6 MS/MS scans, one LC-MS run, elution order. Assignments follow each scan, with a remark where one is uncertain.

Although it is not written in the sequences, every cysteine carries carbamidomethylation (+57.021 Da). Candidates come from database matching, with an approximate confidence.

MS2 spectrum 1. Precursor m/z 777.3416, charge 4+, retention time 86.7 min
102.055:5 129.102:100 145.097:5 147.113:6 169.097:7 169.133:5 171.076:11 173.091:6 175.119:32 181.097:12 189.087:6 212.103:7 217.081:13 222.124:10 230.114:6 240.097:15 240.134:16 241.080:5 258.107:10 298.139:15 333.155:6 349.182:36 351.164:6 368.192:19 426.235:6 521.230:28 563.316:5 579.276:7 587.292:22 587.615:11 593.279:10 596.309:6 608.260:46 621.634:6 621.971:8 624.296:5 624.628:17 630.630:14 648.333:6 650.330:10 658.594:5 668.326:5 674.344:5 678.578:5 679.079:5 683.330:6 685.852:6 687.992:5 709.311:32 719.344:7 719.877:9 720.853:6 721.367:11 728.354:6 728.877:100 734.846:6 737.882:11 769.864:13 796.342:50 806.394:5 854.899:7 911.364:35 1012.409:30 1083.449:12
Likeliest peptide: QEKPAEKPAET[Phospho]PVATS[Phospho]PTATDSTSGDSSR as its M+1 isotope
Confidence: 60%
Could also be: QEKPAEKPAET[Phospho]PVAT[Phospho]SPTATDSTSGDSSR as its M+1 isotope 15%; QEKPAEKPAETPVAT[Phospho]S[Phospho]PTATDSTSGDSSR as its M+1 isotope 10%
Same sequence; the site is what is uncertain.
Annotated peaks (best match): y1+ 175.119, y3+ 349.182, y5+ 521.230, y6+ 608.260, y7+ 709.311, y8+ 796.342, y9+ 911.364, y10+ 1012.409, y11+ 1083.449, b2+ 258.107, b6+ 683.330, b2-H2O+ 240.097, b2-NH3+ 241.080, b3-H2O+ 368.192, b11-H3PO4++ 596.309, b13-NH3++ 734.846, b14-H2O++ 769.864, a2+ 230.114, internal-AT-CO 145.097, internal-PA 169.097, internal-ST-H2O 171.076, internal-AT 173.091, internal-ST 189.087, internal-TD 217.081, internal-PAE 298.139, internal-EKPA 426.235, imm(E) 102.055

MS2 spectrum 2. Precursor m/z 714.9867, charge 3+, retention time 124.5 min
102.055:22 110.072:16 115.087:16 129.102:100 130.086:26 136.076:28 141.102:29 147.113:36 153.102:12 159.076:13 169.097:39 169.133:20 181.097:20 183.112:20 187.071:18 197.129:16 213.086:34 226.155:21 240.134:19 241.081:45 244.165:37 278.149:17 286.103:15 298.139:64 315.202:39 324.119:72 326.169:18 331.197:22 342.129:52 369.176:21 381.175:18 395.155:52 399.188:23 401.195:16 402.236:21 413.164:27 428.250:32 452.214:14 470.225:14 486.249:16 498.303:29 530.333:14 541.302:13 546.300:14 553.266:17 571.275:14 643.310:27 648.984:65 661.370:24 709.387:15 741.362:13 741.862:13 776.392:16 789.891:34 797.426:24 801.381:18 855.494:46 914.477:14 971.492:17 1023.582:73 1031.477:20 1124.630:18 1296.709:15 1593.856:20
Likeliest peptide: S[Phospho]ET[Phospho]APAETATPAPVEKSPAK as its M+1 isotope
Confidence: 90%
Could also be: nothing close
Calculated mass: 2140.9331 Da | Share of listed intensity explained: 38% | Source protein: Histone H1.5 (H1-5, P16401) | Residues: 2-21 | Organism: Homo sapiens
Annotated peaks: y1+ 147.113, y3+ 315.202, y4+ 402.236, y5+ 530.333, y8+ 855.494, y8++ 428.250, y10+ 1023.582, y11+ 1124.630, y13+ 1296.709, y16+ 1593.856, y16++ 797.426, y1-H2O+ 129.102, y1-NH3+ 130.086, internal-APA 240.134, internal-PAE 298.139, internal-PVE 326.169, internal-APAE 369.176, internal-PAET 399.188, internal-PAETA 470.225, internal-PAETAT 571.275, imm(E) 102.055

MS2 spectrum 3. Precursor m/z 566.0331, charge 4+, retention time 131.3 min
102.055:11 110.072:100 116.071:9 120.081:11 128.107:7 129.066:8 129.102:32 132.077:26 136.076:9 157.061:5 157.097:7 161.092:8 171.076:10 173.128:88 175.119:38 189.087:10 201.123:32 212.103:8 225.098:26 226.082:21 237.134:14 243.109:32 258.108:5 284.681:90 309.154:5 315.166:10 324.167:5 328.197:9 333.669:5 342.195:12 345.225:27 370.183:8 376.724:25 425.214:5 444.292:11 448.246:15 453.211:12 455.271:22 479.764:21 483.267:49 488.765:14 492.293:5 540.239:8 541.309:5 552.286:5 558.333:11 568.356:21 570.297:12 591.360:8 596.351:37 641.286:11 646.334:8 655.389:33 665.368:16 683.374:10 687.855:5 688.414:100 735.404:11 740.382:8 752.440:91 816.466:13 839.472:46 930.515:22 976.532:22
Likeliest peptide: LSRGS[Phospho]ISSTSEVHSPPNVGLR as its M+1 isotope
Confidence: 85%
Could also be: LS[Phospho]RGSISSTSEVHSPPNVGLR as its M+1 isotope 10%
Same sequence; the site is what is uncertain.
Calculated mass: 2259.1009 Da | Share of listed intensity explained: 61% | Source protein: PH-interacting protein (PHIP, Q8WWQ0) | Residues: 670-690 | Organism: Homo sapiens
Annotated peaks (best match): y1+ 175.119, y3+ 345.225, y4+ 444.292, y5+ 558.333, y6+ 655.389, y6++ 328.197, y7+ 752.440, y7++ 376.724, y8+ 839.472, y9+ 976.532, y9++ 488.765, y12++ 646.334, y14++ 740.382, b2+ 201.123, y5-NH3+ 541.309, y9-H2O++ 479.764, y13-H2O++ 687.855, b5-H3PO4+ 483.267, b6-H3PO4+ 596.351, b7-H3PO4++ 342.195, a2+ 173.128, internal-VG-CO 129.102, internal-VG 157.097, internal-ST-CO 161.092, internal-ST-H2O 171.076, internal-ST 189.087, internal-PN 212.103, internal-HS 225.098, internal-VH 237.134, internal-PPN 309.154, internal-VHS 324.167, internal-SEVH 453.211, imm(E) 102.055, imm(H) 110.072

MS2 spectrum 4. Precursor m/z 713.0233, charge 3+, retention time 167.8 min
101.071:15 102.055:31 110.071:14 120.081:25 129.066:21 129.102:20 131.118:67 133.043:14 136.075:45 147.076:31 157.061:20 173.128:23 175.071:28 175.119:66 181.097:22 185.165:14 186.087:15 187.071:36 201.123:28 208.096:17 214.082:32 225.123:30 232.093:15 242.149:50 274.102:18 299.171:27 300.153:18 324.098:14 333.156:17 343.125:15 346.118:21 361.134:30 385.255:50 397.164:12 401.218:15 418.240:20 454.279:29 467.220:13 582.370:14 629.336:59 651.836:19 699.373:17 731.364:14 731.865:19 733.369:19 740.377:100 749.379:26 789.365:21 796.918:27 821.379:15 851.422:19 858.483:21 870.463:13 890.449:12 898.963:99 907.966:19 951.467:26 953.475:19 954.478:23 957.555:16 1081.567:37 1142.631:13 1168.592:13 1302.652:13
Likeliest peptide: LQGFIPCRIPSAS[Phospho]PQTQR as its M+1 isotope
Confidence: 80%
Could also be: LQGFIPCRIPS[Phospho]ASPQTQR as its M+1 isotope 10%
Same sequence; the site is what is uncertain.
Source protein: Mitogen-activated protein kinase kinase kinase 1 (MAP3K1, Q13233) | Residues: 1006-1023 | Organism: Homo sapiens
Annotated peaks (best match): y1+ 175.119, y5+ 629.336, y13++ 789.365, b2+ 242.149, b3+ 299.171, y9-H3PO4+ 953.475, y13-H3PO4++ 740.377, y14-H3PO4++ 796.918, y16-H3PO4++ 898.963, b2-NH3+ 225.123, internal-QGF 333.156, internal-RIPS 454.279, imm(Q) 101.071, imm(F) 120.081, imm(C(cam)) 133.043, y9-H3PO4+ M+1 954.478

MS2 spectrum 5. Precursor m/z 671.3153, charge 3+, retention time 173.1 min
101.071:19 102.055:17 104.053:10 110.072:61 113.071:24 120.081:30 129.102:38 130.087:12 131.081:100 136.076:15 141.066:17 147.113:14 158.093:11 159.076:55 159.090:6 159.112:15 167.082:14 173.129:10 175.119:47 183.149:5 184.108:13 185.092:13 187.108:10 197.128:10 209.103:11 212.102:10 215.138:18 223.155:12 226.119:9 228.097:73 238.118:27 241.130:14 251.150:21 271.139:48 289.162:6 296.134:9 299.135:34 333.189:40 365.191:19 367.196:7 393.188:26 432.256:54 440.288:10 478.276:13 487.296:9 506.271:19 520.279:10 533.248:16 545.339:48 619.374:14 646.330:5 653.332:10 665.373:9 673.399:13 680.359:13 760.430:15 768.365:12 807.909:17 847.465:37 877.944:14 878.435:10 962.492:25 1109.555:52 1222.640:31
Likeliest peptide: SAS[Phospho]APSAHLFDSSQLVSAR as its M+1 isotope
Confidence: 95%
Could also be: nothing close
Calculated mass: 2009.9208 Da | Share of listed intensity explained: 68% | Source protein: Junction-mediating and -regulatory protein (JMY, Q8N9B5) | Residues: 854-872 | Organism: Homo sapiens
Annotated peaks: y1+ 175.119, y3+ 333.189, y4+ 432.256, y5+ 545.339, y6+ 673.399, y7+ 760.430, y8+ 847.465, y9+ 962.492, y10+ 1109.555, y11+ 1222.640, y12++ 680.359, y15++ 807.909, b2+ 159.076, y1-NH3+ 158.093, y17-H3PO4++ 877.944, b2-H2O+ 141.066, b3-H3PO4+ 228.097, b4-H3PO4+ 299.135, a2+ 131.081, internal-VS-CO 159.112, internal-PS-H2O 167.082, internal-PS 185.092, internal-VS 187.108, internal-AH 209.103, internal-HL-CO 223.155, internal-HL 251.150, internal-SAH 296.134, internal-PSAH 393.188, internal-PSAHL 506.271, imm(Q) 101.071, imm(H) 110.072, imm(F) 120.081

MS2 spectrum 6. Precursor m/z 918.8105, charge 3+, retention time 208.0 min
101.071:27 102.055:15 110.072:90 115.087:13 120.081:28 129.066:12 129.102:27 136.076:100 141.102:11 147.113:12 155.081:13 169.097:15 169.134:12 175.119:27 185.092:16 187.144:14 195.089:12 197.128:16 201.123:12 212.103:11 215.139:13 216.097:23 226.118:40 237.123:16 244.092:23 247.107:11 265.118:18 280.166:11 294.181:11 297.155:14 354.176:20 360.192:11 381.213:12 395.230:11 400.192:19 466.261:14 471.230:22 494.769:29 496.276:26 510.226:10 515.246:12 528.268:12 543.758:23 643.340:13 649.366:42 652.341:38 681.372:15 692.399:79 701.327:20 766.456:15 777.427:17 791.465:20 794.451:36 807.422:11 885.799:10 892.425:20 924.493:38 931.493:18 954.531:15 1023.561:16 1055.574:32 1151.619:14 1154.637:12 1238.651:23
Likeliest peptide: RSSS[Phospho]APLIHGLSDLSQVFQPYTLR as its M+2 isotope
Confidence: 40%
Could also be: RSS[Phospho]SAPLIHGLSDLSQVFQPYTLR as its M+2 isotope 25%; RS[Phospho]SSAPLIHGLSDLSQVFQPYTLR as its M+2 isotope 20%
Same sequence; the site is what is uncertain.
Source protein: PABIR family member 2 (PABIR2, Q7Z309) | Residues: 22-45 | Organism: Homo sapiens
Annotated peaks (best match): y1+ 175.119, y5+ 649.366, y6+ 777.427, y7+ 924.493, y8+ 1023.561, y9+ 1151.619, y10+ 1238.651, b8+ 892.425, b9++ 515.246, b10++ 543.758, b13++ 701.327, b4-H3PO4+ 400.192, b5-H3PO4+ 471.230, b7-H3PO4+ 681.372, b8-H3PO4+ 794.451, b9-H3PO4++ 466.261, b10-H3PO4++ 494.769, b13-H3PO4++ 652.341, internal-AP-CO 141.102, internal-AP 169.097, internal-TL-CO 187.144, internal-HG 195.089, internal-TL-H2O 197.128, internal-LS 201.123, internal-TL 215.139, internal-SQ 216.097, internal-QP 226.118, internal-YT-CO 237.123, internal-YT-H2O 247.107, internal-YT 265.118, imm(Q) 101.071, imm(H) 110.072, imm(F) 120.081, imm(Y) 136.076

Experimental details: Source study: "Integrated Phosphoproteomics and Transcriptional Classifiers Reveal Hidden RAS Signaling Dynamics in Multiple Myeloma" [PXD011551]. Sample organism: Homo sapiens. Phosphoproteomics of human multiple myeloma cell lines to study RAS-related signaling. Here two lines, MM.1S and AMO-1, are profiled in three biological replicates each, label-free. Proteins were proteolysed with trypsin. Instrument used: Q Exactive Plus. Fragmentation used: HCD.